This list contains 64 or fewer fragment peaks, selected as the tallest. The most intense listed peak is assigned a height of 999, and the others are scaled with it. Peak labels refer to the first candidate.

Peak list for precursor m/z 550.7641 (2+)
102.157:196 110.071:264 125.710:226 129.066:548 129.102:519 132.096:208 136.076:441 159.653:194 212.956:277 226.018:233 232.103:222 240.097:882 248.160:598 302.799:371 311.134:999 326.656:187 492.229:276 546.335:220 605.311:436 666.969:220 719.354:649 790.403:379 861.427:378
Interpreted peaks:
248.16  y2
492.23  y4
605.31  y5
719.35  y6
861.43  y8
240.10  b2
311.13  b3
129.10  y1-18
Peptide: [Gln->pyro-Glu]-QQAANLEDTK
Confidence in the match: 99%
PTMs: cyclisation to pyroglutamate on the N-terminus
Elemental formula: C45H73N13O19
Calculated monoisotopic mass: 1099.5146 Da
Bonds covered: 6 of 9
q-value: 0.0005
Residues the ladder does not order: Q1-Q2, E7-D8, T9-K10

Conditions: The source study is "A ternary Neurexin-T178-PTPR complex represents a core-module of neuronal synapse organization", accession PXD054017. Organisms in this study: Mus musculus and Rattus norvegicus. Recorded for this sample: genotype: T178B knockdown (shRNA); treatment: affinity purification with anti-PTPRS; method: Q Exactive HF-X, HCD top25. Digestion of the proteins employed trypsin.